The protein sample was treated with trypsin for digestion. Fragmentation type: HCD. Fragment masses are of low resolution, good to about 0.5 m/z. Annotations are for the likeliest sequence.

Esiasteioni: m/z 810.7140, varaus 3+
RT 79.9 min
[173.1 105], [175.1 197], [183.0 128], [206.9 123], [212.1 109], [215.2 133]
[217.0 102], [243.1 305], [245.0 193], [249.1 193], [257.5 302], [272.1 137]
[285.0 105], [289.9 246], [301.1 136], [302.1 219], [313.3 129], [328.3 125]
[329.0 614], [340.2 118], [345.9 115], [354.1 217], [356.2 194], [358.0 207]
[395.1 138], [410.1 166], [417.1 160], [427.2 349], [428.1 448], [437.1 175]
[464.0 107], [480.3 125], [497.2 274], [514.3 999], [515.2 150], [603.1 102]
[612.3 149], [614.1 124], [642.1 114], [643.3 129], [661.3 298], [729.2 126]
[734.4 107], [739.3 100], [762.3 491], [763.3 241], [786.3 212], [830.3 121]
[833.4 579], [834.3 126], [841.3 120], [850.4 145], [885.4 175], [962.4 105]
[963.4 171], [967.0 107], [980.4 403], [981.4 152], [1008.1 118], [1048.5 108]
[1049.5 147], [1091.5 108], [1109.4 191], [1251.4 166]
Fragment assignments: 175.1 = y1, 215.2 = a2, 243.1 = b2, 257.5 = y5++, 272.1 = y2-NH3, 356.2 = b3, 417.1 = y4, 497.2 = y5-NH3, 514.3 = y5, 515.2 = y5 M+1, 643.3 = y6-H2O, 661.3 = y6, 729.2 = b6, 762.3 = y7, 763.3 = y7 M+1, 786.3 = b7, 833.4 = y8, 834.3 = y8 M+1, 885.4 = b8 or b15++, 962.4 = y9-H2O, 963.4 = y9-NH3, 980.4 = y9, 981.4 = y9 M+1, 1048.5 = b9, 1091.5 = y10-H2O, 1109.4 = y10
ID: LELEDEGVYIC(+57.02)EFATFPAGNR
Estimated probability: 0.99
Mods: carbamidomethylation on C11 | Chemical formula: C108H160N26O36S | Monoisotopic mass: 2429.1209 Da | Precursor mass error: -0.3 ppm | Cleavages seen: 13 of 20 | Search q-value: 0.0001 | Observed mass: 2429.120 Da